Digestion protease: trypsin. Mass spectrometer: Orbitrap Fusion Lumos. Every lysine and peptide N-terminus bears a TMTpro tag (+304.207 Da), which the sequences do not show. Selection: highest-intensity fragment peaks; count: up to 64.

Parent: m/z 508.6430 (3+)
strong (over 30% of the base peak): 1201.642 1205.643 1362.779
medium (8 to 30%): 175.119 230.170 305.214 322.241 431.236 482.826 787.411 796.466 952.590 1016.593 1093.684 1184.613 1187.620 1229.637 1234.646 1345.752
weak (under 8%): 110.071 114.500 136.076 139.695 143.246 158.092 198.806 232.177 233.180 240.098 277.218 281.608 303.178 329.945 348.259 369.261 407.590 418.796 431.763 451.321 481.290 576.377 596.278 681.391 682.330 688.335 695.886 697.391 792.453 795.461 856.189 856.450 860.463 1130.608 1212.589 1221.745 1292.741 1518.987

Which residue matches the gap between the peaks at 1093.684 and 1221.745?
Observed 128.061, residue mass 128.059, matched to glutamine (Q).

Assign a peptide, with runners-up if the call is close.
KVQEQQR
Estimated probability: 99%

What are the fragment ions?
158.092 is y1-NH3, 175.119 is y1, 303.178 is y2, 305.214 is tag ion, 369.261 is b1++, 418.796 is b2++, 431.236 is y3, 482.826 is b3++, 688.335 is y5, 787.411 is y6, 1093.684 is b4, 1221.745 is b5

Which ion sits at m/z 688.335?
m/z 688.335 = y5; the last 5 residues (QEQQR), charge 1+.